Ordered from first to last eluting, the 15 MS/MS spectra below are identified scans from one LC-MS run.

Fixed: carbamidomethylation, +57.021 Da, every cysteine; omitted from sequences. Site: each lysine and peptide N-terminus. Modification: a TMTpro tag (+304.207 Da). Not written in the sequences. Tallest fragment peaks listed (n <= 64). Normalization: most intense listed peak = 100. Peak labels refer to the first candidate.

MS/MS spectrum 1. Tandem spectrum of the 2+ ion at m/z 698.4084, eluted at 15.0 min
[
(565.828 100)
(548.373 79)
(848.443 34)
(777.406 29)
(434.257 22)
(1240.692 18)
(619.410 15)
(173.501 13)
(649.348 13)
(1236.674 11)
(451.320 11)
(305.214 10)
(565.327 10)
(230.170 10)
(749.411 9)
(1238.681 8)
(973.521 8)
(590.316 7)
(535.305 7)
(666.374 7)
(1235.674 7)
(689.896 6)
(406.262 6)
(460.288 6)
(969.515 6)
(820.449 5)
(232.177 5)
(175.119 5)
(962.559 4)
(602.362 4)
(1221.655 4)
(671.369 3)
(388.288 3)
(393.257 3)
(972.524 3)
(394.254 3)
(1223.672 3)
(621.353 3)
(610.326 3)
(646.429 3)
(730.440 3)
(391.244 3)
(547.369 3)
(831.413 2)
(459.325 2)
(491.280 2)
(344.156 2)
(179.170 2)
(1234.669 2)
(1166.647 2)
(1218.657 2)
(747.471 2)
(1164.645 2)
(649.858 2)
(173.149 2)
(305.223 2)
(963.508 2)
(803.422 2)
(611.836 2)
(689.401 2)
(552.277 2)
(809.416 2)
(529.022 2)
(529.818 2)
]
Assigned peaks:
451.320 → y1
548.373 → y2
619.410 → y3
747.471 → y4
962.559 → y6
434.257 → b1
535.305 → b2
649.348 → b3
777.406 → b4
848.443 → b5
730.440 → y4-NH3
831.413 → b5-NH3
406.262 → a1
621.353 → a3
749.411 → a4
820.449 → a5
689.401 → parent-H2O²⁺
689.896 → parent-NH3²⁺
344.156 → TNQ internal
305.214 → intact tag
Call: ETNQAPK
Confidence: 99%

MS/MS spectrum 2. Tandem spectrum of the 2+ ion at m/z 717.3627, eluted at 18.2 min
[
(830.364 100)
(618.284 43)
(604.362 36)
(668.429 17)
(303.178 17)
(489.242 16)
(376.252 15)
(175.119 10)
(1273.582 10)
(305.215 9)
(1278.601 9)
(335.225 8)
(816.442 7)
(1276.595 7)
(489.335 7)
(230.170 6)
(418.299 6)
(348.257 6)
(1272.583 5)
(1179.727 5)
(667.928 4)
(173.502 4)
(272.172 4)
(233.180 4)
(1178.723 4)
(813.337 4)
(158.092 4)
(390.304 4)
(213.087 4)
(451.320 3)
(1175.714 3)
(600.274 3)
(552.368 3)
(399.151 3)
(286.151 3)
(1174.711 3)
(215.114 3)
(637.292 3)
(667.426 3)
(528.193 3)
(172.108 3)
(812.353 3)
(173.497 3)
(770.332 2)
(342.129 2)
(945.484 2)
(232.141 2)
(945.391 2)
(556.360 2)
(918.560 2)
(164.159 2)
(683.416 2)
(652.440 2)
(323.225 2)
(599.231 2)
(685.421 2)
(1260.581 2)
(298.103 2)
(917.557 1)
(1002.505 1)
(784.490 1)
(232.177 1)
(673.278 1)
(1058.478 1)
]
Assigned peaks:
175.119 → y1
232.141 → y2
303.178 → y3
489.242 → y5
618.284 → y6
830.364 → y8
945.391 → y9
1058.478 → y10
376.252 → b1
489.335 → b2
604.362 → b3
816.442 → b5
945.484 → b6
1002.505 → b7
158.092 → y1-NH3
215.114 → y2-NH3
286.151 → y3-NH3
600.274 → y6-H2O
812.353 → y8-H2O
813.337 → y8-NH3
348.257 → a1
213.087 → DP internal
342.129 → PDE internal
399.151 → PDEG internal
528.193 → PDEGE internal
599.231 → PDEGEA internal
305.215 → intact tag
Call: AIDPDEGEAGR
Confidence: 99%

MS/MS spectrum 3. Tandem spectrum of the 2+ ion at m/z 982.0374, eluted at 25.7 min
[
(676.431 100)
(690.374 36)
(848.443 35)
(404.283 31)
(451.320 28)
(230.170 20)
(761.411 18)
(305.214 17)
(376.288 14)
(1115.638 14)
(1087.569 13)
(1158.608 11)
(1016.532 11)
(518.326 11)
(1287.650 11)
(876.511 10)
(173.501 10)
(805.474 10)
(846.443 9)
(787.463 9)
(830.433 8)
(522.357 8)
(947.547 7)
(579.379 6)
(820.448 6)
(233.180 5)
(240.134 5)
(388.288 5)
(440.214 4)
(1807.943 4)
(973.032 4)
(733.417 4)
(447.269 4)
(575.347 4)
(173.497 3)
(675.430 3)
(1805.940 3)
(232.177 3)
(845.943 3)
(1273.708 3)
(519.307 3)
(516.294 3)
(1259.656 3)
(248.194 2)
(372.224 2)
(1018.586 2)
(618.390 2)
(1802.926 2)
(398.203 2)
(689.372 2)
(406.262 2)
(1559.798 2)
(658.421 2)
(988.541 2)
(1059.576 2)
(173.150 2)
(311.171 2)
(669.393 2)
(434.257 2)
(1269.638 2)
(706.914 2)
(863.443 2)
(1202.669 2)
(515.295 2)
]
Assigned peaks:
451.320 → y1
522.357 → y2
579.379 → y3
676.431 → y4
805.474 → y5
876.511 → y6
947.547 → y7
1018.586 → y8
1115.638 → y9
1202.669 → y10
1273.708 → y11
1559.798 → y14
404.283 → b1
518.326 → b2
575.347 → b3
690.374 → b4
761.411 → b5
848.443 → b6
1016.532 → b8
1087.569 → b9
1158.608 → b10
1287.650 → b11
658.421 → y4-H2O
787.463 → y5-H2O
830.433 → b6-H2O
1269.638 → b11-H2O
376.288 → a1
733.417 → a5
820.448 → a6
988.541 → a8
1059.576 → a9
1259.656 → a11
973.032 → parent-H2O²⁺
240.134 → PAA internal
311.171 → PAAA internal
440.214 → PAAAE internal
305.214 → intact tag
Call: VNGDASPAAAEPGAK
Confidence: 99%

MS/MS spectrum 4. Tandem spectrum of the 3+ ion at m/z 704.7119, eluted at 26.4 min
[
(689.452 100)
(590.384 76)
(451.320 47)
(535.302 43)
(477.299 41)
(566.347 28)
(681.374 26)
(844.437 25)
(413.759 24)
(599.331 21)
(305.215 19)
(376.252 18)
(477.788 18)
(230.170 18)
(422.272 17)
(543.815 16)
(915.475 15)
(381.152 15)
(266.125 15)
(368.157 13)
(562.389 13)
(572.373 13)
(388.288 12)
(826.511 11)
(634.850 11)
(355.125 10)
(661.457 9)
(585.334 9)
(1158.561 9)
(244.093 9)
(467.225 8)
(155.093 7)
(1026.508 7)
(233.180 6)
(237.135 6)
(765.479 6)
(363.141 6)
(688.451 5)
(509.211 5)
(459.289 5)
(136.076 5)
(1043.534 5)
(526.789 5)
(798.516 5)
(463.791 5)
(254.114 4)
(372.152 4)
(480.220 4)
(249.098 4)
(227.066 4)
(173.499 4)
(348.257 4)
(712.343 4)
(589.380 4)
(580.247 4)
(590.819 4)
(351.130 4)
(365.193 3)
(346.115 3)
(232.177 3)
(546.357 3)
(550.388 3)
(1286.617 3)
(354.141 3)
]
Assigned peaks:
451.320 → y1
566.347 → y2
681.374 → y3
844.437 → y4
915.475 → y5
1043.534 → y6
1158.561 → y7
1286.617 → y8
712.343 → y9²⁺
376.252 → b1
477.299 → b2
590.384 → b3
689.452 → b4
826.511 → b5
413.759 → b5²⁺
477.788 → b6²⁺
535.302 → b7²⁺
599.331 → b8²⁺
634.850 → b9²⁺
1026.508 → y6-NH3
459.289 → b2-H2O
572.373 → b3-H2O
526.789 → b7-NH3²⁺
590.819 → b8-NH3²⁺
348.257 → a1
562.389 → a3
661.457 → a4
798.516 → a5
237.135 → VH internal
244.093 → QD internal
266.125 → HQ internal
365.193 → VHQ internal
372.152 → QDQ internal
381.152 → HQD internal
480.220 → VHQD internal
509.211 → HQDQ internal
136.076 → immonium Y
305.215 → intact tag
Call: ATIVHQDQAYDDK
Confidence: 99%

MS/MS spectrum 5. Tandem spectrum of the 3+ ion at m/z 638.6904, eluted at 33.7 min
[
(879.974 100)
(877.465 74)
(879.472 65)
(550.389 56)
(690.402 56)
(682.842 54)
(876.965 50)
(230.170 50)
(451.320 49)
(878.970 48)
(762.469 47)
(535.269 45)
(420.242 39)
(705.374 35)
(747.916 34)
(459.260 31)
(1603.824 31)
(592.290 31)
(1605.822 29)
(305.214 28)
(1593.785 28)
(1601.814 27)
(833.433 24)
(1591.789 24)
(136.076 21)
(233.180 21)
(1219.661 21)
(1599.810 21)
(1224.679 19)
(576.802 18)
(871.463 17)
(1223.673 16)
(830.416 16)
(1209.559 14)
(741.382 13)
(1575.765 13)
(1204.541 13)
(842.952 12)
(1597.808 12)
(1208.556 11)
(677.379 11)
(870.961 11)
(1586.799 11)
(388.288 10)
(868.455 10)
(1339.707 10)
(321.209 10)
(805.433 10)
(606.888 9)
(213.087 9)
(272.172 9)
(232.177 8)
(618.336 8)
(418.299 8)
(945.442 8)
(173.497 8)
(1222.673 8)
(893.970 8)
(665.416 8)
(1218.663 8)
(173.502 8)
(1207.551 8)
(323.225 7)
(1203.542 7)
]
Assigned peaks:
451.320 → y1
550.389 → y2
665.416 → y3
762.469 → y4
690.402 → y9²⁺
747.916 → y10²⁺
420.242 → b1
535.269 → b2
592.290 → b3
705.374 → b4
833.433 → b5
576.802 → b7²⁺
682.842 → b9²⁺
677.379 → a4
805.433 → a5
136.076 → immonium Y
305.214 → intact tag
Call: DDGLQYRPDVK
Confidence: 99%

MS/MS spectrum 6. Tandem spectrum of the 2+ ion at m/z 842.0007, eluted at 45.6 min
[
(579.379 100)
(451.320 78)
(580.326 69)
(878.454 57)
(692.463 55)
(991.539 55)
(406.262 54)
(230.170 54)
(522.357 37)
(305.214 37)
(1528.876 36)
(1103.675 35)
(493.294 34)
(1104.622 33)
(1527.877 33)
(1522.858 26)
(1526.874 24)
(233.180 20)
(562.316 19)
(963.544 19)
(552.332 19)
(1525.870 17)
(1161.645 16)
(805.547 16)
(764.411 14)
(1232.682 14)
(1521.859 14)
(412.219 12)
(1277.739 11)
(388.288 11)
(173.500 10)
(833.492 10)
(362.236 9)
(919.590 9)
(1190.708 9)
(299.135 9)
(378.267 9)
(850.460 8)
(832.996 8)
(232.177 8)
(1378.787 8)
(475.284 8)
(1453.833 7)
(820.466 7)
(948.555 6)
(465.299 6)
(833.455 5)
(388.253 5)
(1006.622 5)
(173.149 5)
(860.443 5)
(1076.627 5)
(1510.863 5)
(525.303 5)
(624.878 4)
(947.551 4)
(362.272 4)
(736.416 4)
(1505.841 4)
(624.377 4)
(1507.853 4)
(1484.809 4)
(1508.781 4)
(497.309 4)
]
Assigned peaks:
451.320 → y1
522.357 → y2
579.379 → y3
692.463 → y4
805.547 → y5
919.590 → y6
1006.622 → y7
1103.675 → y8
1190.708 → y9
1277.739 → y10
406.262 → b1
493.294 → b2
580.326 → b3
764.411 → b5
878.454 → b6
991.539 → b7
1104.622 → b8
1161.645 → b9
1232.682 → b10
475.284 → b2-H2O
562.316 → b3-H2O
860.443 → b6-H2O
378.267 → a1
465.299 → a2
736.416 → a5
850.460 → a6
963.544 → a7
1076.627 → a8
832.996 → parent-H2O²⁺
833.492 → parent-NH3²⁺
299.135 → PSN internal
412.219 → PSNL internal
525.303 → PSNLL internal
305.214 → intact tag
Call: TSSPSNLLGAK
Confidence: 99%

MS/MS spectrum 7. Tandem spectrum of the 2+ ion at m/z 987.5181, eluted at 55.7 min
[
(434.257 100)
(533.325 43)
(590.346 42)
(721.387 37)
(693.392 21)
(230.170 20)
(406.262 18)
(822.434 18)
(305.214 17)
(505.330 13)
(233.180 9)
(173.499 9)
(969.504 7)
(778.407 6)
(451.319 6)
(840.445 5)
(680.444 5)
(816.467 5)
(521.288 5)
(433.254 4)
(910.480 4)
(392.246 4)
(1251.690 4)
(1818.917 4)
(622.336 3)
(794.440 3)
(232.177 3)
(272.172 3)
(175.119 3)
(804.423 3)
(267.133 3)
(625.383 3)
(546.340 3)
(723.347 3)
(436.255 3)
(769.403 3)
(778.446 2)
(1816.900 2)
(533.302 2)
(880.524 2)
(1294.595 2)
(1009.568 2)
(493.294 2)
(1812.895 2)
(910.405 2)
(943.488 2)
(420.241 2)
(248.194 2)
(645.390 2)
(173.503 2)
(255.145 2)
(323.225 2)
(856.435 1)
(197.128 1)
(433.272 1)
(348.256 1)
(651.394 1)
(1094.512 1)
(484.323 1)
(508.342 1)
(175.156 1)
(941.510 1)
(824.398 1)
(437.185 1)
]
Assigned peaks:
175.119 → y1
272.172 → y2
484.323 → y4
680.444 → y6
880.524 → y8
1009.568 → y9
1251.690 → y11
392.246 → b1
521.288 → b2
723.347 → b4
1094.512 → b7
1294.595 → b9
255.145 → y2-NH3
493.294 → a2
305.214 → intact tag
Call: SESDLEEAEPVVIPR
Confidence: 90%

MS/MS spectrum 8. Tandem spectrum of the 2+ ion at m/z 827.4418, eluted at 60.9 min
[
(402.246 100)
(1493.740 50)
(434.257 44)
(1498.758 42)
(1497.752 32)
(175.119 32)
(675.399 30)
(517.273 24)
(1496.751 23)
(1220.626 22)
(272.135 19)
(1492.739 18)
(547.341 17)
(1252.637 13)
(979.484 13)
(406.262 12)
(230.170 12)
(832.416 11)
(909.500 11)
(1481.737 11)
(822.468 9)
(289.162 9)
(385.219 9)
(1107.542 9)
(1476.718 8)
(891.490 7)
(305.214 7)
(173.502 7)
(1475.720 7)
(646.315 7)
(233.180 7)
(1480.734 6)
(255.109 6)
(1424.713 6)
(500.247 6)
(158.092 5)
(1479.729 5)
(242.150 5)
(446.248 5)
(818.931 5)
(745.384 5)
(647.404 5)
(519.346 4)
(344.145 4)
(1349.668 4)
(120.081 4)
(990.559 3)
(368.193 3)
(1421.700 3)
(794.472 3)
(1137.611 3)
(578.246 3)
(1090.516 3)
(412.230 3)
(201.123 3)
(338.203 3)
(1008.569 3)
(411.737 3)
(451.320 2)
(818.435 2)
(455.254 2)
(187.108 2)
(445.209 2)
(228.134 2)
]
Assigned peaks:
175.119 → y1
289.162 → y2
402.246 → y3
517.273 → y4
646.315 → y5
745.384 → y6
832.416 → y7
979.484 → y8
1107.542 → y9
1220.626 → y10
434.257 → b1
547.341 → b2
675.399 → b3
822.468 → b4
909.500 → b5
1008.569 → b6
1137.611 → b7
1252.637 → b8
158.092 → y1-NH3
272.135 → y2-NH3
385.219 → y3-NH3
500.247 → y4-NH3
1090.516 → y9-NH3
891.490 → b5-H2O
990.559 → b6-H2O
406.262 → a1
519.346 → a2
647.404 → a3
794.472 → a4
818.435 → parent-H2O²⁺
818.931 → parent-NH3²⁺
187.108 → SV internal
228.134 → IN internal
242.150 → LQ internal
344.145 → VED internal
120.081 → immonium F
305.214 → intact tag
Call: ELQFSVEDINR
Confidence: 99%

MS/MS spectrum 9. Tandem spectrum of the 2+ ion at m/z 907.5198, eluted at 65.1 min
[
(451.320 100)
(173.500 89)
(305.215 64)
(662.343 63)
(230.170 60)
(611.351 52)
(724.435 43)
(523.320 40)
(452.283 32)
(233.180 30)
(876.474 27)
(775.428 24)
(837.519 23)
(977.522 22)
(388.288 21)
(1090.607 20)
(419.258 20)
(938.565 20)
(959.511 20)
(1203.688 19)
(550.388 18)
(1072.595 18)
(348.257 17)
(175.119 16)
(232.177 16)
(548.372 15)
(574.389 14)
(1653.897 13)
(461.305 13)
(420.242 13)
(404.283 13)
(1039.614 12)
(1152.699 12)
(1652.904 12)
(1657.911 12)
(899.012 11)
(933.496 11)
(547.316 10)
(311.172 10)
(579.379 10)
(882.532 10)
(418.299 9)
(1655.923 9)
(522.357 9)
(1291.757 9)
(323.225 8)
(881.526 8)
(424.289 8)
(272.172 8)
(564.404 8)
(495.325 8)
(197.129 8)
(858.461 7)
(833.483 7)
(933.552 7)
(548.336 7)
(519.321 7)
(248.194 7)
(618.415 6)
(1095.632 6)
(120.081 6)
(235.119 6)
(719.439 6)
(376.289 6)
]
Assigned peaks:
451.320 → y1
611.351 → y2
724.435 → y3
837.519 → y4
938.565 → y5
1039.614 → y6
1152.699 → y7
419.258 → b1
547.316 → b2
662.343 → b3
775.428 → b4
876.474 → b5
977.522 → b6
1090.607 → b7
1203.688 → b8
858.461 → b5-H2O
959.511 → b6-H2O
1072.595 → b7-H2O
519.321 → a2
899.012 → parent-NH3²⁺
305.215 → intact tag
Call: NQDLTTILCK
Confidence: 99%

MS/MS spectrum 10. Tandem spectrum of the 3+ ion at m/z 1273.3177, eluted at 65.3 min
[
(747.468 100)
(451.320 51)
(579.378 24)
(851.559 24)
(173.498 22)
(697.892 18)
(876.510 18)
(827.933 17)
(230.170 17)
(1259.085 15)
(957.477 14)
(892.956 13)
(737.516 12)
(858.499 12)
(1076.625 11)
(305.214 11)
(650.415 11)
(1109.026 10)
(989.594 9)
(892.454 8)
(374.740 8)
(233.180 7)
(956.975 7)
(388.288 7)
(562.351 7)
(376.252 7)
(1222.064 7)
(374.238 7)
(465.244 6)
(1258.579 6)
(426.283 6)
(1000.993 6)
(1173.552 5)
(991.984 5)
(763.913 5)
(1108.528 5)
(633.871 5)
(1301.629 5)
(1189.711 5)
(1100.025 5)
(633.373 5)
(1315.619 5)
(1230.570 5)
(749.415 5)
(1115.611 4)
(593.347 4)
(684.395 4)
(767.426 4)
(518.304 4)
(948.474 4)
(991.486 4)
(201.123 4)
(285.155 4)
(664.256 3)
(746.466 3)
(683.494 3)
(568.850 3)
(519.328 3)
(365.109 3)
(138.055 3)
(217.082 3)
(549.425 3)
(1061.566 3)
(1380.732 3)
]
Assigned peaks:
451.320 → y1
579.378 → y2
650.415 → y3
747.468 → y4
374.238 → y4²⁺
876.510 → y5
989.594 → y6
1076.625 → y7
1189.711 → y8
737.516 → b1
851.559 → b2
426.283 → b2²⁺
568.850 → b5²⁺
633.373 → b6²⁺
697.892 → b7²⁺
827.933 → b9²⁺
892.454 → b10²⁺
956.975 → b11²⁺
1108.528 → b14²⁺
1258.579 → b17²⁺
562.351 → y2-NH3
858.499 → y5-H2O
991.486 → b12-H2O²⁺
991.984 → b12-NH3²⁺
1100.025 → b14-NH3²⁺
201.123 → LS internal
217.082 → ES internal
285.155 → NGL internal
305.214 → intact tag
633.871 → b6²⁺ isotope
892.956 → b10²⁺ isotope
957.477 → b11²⁺ isotope
1109.026 → b14²⁺ isotope
1259.085 → b17²⁺ isotope
Call: KNPSTEEMEEESTDENGLLSLEPAQK
Confidence: 99%

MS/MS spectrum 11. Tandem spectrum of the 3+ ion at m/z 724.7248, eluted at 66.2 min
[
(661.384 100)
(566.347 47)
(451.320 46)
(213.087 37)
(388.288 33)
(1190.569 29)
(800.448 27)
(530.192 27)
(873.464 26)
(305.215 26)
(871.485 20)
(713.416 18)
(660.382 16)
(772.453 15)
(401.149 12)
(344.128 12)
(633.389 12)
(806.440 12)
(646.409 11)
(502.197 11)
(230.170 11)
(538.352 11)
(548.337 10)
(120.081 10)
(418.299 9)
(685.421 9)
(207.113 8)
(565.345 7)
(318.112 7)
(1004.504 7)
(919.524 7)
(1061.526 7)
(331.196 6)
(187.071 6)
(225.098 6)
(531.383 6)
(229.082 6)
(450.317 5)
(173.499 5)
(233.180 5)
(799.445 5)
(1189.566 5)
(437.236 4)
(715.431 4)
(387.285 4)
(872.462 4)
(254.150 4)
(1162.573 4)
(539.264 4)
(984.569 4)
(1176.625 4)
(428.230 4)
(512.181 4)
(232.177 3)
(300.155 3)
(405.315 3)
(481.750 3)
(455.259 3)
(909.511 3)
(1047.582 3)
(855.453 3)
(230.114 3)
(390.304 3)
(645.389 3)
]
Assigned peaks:
451.320 → y1
538.352 → y2
685.421 → y3
772.453 → y4
909.511 → y5
455.259 → y5²⁺
418.299 → b1
531.383 → b2
646.409 → b3
806.440 → b4
919.524 → b5
1047.582 → b6
1176.625 → b7
390.304 → a1
120.081 → immonium F
305.215 → intact tag
Call: LLDCLQESHSFSK
Confidence: 99%

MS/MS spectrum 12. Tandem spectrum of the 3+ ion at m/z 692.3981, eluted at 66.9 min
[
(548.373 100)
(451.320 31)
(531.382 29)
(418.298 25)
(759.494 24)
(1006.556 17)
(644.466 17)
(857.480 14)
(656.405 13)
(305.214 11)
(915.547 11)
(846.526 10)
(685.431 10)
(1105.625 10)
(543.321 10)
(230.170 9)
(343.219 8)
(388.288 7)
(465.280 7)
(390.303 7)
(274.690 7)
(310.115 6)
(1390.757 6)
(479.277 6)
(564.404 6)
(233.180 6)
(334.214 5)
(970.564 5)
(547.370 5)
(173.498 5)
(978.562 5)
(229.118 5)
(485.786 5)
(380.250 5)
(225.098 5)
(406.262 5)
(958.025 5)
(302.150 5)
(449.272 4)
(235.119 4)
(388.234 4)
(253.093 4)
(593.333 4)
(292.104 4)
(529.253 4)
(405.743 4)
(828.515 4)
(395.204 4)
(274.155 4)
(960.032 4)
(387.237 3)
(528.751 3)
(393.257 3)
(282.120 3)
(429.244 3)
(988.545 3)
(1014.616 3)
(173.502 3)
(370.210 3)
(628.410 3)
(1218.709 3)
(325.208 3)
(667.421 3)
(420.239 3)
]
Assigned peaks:
451.320 → y1
548.373 → y2
274.690 → y2²⁺
685.431 → y3
343.219 → y3²⁺
857.480 → y5
429.244 → y5²⁺
970.564 → y6
485.786 → y6²⁺
418.298 → b1
531.382 → b2
644.466 → b3
759.494 → b4
846.526 → b5
1006.556 → b6
1105.625 → b7
1218.709 → b8
1390.757 → b10
667.421 → y3-H2O
420.239 → y5-H2O²⁺
828.515 → b5-H2O
988.545 → b6-H2O
390.303 → a1
978.562 → a6
225.098 → DH-CO internal
229.118 → LD internal
235.119 → HP internal
253.093 → DH internal
310.115 → GDH internal
305.214 → intact tag
Call: LLLDSCVIGDHPK
Confidence: 99%

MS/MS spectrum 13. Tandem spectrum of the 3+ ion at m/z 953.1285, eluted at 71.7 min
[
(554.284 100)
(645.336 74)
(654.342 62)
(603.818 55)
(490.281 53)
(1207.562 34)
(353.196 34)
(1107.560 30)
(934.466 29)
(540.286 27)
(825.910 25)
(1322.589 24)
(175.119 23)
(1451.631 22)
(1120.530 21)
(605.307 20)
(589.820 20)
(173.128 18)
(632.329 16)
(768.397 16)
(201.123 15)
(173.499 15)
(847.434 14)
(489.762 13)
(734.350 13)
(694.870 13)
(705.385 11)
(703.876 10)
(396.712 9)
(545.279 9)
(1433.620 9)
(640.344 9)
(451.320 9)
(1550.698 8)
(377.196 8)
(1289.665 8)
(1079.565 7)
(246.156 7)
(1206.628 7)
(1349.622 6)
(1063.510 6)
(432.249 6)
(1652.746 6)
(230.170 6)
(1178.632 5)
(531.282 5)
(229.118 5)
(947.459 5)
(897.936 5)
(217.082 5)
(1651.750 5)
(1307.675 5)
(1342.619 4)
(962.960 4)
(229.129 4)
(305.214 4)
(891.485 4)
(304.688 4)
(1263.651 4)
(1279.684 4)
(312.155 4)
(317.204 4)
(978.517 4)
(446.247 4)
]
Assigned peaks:
175.119 → y1
246.156 → y2
377.196 → y3
490.281 → y4
605.307 → y5
734.350 → y6
847.434 → y7
934.466 → y8
1063.510 → y9
1120.530 → y10
1207.562 → y11
1322.589 → y12
1451.631 → y13
1550.698 → y14
1651.750 → y15
705.385 → b3
353.196 → b3²⁺
396.712 → b4²⁺
891.485 → b5
446.247 → b5²⁺
978.517 → b6
489.762 → b6²⁺
1107.560 → b7
554.284 → b7²⁺
1206.628 → b8
603.818 → b8²⁺
1307.675 → b9
654.342 → b9²⁺
703.876 → b10²⁺
768.397 → b11²⁺
825.910 → b12²⁺
897.936 → b14²⁺
229.129 → y2-NH3
1433.620 → y13-H2O
545.279 → b7-H2O²⁺
1289.665 → b9-H2O
645.336 → b9-H2O²⁺
694.870 → b10-H2O²⁺
1079.565 → a7
1178.632 → a8
1279.684 → a9
947.459 → parent-NH3³⁺
173.128 → VT-CO internal
201.123 → VT internal
217.082 → SE internal
229.118 → EV internal
305.214 → intact tag
1652.746 → y15 isotope
Call: REDSVSEVTVEDSGESLEDLMAR
Confidence: 99%

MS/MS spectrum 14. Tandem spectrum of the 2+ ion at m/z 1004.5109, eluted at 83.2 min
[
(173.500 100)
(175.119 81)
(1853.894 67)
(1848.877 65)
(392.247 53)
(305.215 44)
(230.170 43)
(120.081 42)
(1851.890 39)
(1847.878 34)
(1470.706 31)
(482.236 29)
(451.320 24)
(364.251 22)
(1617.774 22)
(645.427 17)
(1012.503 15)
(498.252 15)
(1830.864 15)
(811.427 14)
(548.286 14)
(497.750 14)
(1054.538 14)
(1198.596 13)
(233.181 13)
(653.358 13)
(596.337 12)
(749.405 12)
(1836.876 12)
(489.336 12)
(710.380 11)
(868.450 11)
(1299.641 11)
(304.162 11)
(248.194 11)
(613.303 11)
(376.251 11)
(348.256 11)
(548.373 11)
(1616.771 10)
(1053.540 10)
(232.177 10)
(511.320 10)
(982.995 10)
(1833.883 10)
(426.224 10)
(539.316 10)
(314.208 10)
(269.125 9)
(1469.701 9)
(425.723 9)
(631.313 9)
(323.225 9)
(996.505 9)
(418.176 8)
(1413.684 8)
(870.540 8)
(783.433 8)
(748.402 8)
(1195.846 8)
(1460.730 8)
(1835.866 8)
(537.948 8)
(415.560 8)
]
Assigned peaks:
175.119 → y1
304.162 → y2
548.286 → y4
748.402 → y6
1053.540 → y9
1469.701 → y15
1616.771 → y16
392.247 → b1
539.316 → b2
596.337 → b3
653.358 → b4
710.380 → b5
811.427 → b6
868.450 → b7
1012.503 → b9
1460.730 → b13
418.176 → y3-NH3
364.251 → a1
511.320 → a2
783.433 → a6
314.208 → SLL internal
120.081 → immonium F
305.215 → intact tag
Call: SFGGGTGSGFTSLLMER
Confidence: 99%

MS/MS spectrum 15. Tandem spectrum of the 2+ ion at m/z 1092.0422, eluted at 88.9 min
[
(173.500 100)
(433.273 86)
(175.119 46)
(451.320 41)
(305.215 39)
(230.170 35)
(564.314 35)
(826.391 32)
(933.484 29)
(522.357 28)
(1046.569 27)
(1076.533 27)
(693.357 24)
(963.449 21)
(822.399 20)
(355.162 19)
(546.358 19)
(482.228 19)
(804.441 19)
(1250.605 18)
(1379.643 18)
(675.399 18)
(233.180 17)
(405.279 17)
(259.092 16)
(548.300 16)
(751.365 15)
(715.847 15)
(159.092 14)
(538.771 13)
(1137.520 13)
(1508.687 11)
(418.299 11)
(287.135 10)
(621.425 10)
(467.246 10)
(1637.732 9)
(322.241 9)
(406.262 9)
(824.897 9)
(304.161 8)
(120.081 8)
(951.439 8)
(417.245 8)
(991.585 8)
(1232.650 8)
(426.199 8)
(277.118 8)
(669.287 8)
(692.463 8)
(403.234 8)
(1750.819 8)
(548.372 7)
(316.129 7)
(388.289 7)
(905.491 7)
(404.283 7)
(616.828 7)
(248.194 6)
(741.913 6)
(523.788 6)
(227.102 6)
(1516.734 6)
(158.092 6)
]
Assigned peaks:
175.119 → y1
304.161 → y2
417.245 → y3
564.314 → y4
693.357 → y5
822.399 → y6
951.439 → y7
1137.520 → y8
1250.605 → y9
1379.643 → y10
1508.687 → y11
1637.732 → y12
1750.819 → y13
433.273 → b1
546.358 → b2
675.399 → b3
804.441 → b4
933.484 → b5
1046.569 → b6
1232.650 → b7
158.092 → y1-NH3
287.135 → y2-NH3
405.279 → a1
905.491 → a5
259.092 → EE internal
277.118 → EF internal
316.129 → WE internal
120.081 → immonium F
159.092 → immonium W
305.215 → intact tag
Call: QIEEELWEEEFIER
Confidence: 99%

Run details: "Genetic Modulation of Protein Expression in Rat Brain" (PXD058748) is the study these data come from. The sample originates from Rattus norvegicus. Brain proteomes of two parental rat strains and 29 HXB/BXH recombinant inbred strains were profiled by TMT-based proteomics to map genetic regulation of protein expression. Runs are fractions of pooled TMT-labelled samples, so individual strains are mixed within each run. Sample conditions: material: whole brain. The proteins had been digested by trypsin. Peptides were fragmented with HCD and the spectra were recorded on Orbitrap Fusion.